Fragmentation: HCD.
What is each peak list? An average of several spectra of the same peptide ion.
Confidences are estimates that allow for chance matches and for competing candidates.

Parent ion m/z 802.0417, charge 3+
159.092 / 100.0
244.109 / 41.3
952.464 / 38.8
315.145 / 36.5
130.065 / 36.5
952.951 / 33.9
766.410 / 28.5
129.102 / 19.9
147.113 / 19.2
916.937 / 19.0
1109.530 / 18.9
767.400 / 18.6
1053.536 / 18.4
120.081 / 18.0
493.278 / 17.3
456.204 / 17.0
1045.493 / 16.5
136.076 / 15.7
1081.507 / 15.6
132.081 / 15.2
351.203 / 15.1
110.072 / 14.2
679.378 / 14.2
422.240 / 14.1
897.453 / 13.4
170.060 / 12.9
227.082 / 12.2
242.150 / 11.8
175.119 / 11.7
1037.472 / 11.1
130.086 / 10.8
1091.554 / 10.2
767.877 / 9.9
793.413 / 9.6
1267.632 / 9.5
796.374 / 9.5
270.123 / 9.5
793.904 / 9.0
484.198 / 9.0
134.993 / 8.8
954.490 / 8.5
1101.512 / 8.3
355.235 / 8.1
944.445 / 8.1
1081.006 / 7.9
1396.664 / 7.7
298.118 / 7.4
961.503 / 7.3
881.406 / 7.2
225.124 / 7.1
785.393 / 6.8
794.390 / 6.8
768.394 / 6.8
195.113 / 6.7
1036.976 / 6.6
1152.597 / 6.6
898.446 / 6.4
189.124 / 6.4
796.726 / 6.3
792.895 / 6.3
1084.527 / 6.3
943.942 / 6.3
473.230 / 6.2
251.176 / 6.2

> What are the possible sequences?
* WGAWAANNHEDVTWSSVAAGFK	confident

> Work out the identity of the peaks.
110.072,imm H
120.081,imm F
129.102,y1-H2O
130.086,y1-NH3
147.113,y1
159.092,imm W
242.150,VAA internal
244.109,b2
315.145,b3
351.203,y3
422.240,y4
493.278,y5
679.378,y7
766.410,y8
767.400,y8 isotope
768.394,y8 2nd isotope
796.374,precursor-NH3 3+
881.406,y16 2+
916.937,y17 2+
943.942,y18-NH3 2+
944.445,y18-NH3 2+ isotope
1036.976,y19-NH3 2+
1037.472,y19-NH3 2+ isotope
1045.493,y19 2+
1053.536,y10
1081.006,y20 2+
1081.507,y20 2+ isotope
1109.530,y21 2+
1152.597,y11
1267.632,y12
1396.664,y13

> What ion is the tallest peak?
The signal at m/z 159.092 corresponds to imm W, namely the immonium ion of tryptophan.

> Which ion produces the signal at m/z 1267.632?
Assignment for m/z 1267.632: y12, i.e. the last 12 residues (DVTWSSVAAGFK), charge 1+.